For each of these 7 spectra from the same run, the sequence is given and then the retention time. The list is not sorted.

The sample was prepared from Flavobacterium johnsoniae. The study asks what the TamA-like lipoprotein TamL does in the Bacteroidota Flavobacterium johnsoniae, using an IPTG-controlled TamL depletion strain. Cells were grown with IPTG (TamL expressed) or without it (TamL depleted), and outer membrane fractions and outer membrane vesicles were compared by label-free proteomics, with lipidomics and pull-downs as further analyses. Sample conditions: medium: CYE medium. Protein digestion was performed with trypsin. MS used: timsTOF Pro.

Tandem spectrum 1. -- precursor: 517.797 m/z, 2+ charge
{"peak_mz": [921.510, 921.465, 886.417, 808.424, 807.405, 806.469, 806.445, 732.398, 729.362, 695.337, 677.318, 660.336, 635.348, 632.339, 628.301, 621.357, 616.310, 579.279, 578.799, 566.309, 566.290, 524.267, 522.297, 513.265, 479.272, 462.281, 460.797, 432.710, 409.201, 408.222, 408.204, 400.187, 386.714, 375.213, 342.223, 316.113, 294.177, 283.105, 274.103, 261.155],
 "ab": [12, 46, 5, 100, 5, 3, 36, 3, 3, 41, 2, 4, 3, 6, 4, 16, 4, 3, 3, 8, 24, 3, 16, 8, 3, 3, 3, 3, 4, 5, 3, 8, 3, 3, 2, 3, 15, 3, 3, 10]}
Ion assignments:
y8: 808.424
y7: 695.337
y6: 566.290
y9: 921.510
y3: 261.155
y4: 408.222
y7-H2O: 677.318
Sequence: IIIESAFGGK
ID confidence: secure
Competing matches: -
Further peaks fit a co-eluting peptide: LDGQVLDFK (2+, m/z 517.78): b5 513.265, y5 621.357, y7 806.445, y8 921.465
RT (min): 55.3

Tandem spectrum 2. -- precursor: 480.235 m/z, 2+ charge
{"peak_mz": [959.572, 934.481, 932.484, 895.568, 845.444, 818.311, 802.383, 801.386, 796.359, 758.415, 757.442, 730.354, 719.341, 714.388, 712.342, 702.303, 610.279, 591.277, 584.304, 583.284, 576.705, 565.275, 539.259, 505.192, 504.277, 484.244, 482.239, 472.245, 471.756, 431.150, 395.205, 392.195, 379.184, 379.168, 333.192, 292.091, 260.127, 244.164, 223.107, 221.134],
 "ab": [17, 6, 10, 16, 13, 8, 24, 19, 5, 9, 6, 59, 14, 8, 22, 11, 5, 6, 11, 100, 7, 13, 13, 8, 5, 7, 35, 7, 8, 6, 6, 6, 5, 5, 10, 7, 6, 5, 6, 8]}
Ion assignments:
y5: 583.284
y6: 730.354
y4: 482.239
y6-H2O: 712.342
y7: 801.386
y5-H2O: 565.275
y7-H2O++: 392.195
y3: 395.205
Sequence: GTAFTSYGR
ID confidence: secure
Competing matches: -
RT (min): 22.7

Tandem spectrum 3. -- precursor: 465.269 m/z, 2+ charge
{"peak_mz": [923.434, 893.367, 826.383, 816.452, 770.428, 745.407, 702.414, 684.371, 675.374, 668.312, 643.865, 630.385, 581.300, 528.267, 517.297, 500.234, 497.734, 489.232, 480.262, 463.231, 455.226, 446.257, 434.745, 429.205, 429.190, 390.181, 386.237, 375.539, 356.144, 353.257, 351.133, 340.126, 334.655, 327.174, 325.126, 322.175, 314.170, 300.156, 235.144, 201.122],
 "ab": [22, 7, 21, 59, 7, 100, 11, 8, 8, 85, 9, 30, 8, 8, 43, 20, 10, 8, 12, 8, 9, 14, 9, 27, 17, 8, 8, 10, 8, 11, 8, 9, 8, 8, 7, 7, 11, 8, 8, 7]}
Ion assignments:
y7: 745.407
y8: 816.452
y5: 517.297
y6: 630.385
y4: 446.257
int IAE: 314.170
b3: 300.156
y2-NH3: 201.122
Sequence: LADIAEVAK
ID confidence: secure
Competing matches: -
RT (min): 38.0

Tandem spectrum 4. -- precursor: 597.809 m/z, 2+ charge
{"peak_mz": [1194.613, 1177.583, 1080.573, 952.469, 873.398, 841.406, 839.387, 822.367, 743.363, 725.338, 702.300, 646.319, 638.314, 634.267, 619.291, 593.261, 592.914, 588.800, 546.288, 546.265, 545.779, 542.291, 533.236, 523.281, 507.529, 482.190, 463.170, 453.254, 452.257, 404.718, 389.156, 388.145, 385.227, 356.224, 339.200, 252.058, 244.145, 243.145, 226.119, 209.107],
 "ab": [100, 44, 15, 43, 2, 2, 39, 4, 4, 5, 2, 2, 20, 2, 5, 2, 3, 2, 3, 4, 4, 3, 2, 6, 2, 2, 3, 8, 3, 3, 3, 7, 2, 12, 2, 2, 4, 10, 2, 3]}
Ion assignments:
parent: 1194.613
y9: 952.469
y8: 839.387
y6: 638.314
y10: 1080.573
b3: 356.224
b2: 243.145
b4-NH3: 453.254
int NSDA: 388.145
y5: 523.281
y7: 725.338
b7: 743.363
y8-NH3: 822.367
y4: 452.257
b8-NH3: 873.398
b2-NH3: 226.119
parent-H2O++: 588.800
b3-NH3: 339.200
Sequence: NKINSDAFSAK
ID confidence: secure
Competing matches: -
RT (min): 15.4

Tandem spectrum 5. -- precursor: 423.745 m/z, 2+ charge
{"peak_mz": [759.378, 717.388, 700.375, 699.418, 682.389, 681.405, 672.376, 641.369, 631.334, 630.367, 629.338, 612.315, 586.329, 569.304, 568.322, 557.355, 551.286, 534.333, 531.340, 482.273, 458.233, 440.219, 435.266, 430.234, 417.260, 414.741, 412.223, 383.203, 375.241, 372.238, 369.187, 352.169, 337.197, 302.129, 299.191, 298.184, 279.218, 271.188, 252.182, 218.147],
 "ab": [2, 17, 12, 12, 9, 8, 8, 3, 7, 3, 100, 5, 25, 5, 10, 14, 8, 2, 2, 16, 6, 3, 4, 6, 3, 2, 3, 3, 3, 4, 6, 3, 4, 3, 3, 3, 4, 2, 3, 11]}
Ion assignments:
b5: 629.338
y5: 586.329
int IRPD: 482.273
b6: 700.375
y6: 699.418
y2: 218.147
y5-H2O: 568.322
y6-NH3: 682.389
y6-H2O: 681.405
a6: 672.376
int RPD: 369.187
y5-NH3: 569.304
b5-NH3: 612.315
b3: 417.260
parent-H2O++: 414.741
Sequence: FIRPDAK
ID confidence: secure
Competing matches: -
RT (min): 12.4

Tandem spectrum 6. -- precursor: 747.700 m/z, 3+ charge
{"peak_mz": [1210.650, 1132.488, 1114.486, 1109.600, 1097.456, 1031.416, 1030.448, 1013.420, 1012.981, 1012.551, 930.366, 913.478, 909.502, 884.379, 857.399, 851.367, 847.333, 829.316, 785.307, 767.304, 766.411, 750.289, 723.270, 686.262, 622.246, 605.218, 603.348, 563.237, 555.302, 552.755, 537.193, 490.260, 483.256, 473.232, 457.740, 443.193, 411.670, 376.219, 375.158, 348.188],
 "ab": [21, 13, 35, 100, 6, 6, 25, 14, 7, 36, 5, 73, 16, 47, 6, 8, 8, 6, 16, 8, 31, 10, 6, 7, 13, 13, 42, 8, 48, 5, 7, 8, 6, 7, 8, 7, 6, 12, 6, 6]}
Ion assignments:
y10: 1109.600
y8: 913.478
y10++: 555.302
b8: 884.379
y6: 603.348
y9: 1012.551
b10-H2O: 1114.486
y7: 766.411
y11: 1210.650
b9-H2O: 1013.420
b10: 1132.488
y4: 376.219
y5: 490.260
y5-NH3: 473.232
b3: 348.188
y16-NH3++: 857.399
Sequence: LAYYGSDNFTPVFYLNGATK
ID confidence: secure
Competing matches: -
RT (min): 76.7

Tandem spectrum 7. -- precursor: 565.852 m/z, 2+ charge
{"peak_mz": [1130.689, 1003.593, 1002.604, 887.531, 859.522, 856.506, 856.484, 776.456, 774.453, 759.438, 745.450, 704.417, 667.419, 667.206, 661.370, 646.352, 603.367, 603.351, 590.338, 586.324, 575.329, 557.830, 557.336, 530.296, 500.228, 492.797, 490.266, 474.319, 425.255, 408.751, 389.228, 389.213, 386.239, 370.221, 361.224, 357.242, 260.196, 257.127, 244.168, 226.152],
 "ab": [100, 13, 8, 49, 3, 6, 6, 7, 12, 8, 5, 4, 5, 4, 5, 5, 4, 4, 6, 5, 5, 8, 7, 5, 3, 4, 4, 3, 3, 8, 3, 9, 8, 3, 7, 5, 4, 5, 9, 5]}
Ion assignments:
parent: 1130.689
b8: 887.531
b7: 774.453
y2: 244.168
y9: 1002.604
b3: 386.239
parent-NH3++: 557.336
b5: 590.338
y8-H2O: 856.484
y7: 745.450
b9++: 492.797
b4-H2O: 425.255
Sequence: KKEGFLALPK
ID confidence: secure
Competing matches: -
RT (min): 36.4